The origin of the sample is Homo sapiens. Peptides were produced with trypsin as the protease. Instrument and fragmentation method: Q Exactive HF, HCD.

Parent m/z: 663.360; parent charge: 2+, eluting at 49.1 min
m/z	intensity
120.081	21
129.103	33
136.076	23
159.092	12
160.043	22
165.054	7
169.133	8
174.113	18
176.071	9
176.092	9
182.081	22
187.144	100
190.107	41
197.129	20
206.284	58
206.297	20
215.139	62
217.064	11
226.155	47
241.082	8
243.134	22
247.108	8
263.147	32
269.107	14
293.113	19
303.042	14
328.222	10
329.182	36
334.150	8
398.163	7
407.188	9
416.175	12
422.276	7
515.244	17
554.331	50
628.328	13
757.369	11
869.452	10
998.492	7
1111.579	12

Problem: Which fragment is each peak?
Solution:
329.182: y3
554.331: y5
998.492: y8
1111.579: y9
215.139: b2
328.222: b3
869.452: b7
197.129: b2-H2O
187.144: a2
422.276: internal PKPV
159.092: Imm-W

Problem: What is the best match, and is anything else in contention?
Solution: TILEWEPKPVN [0.99]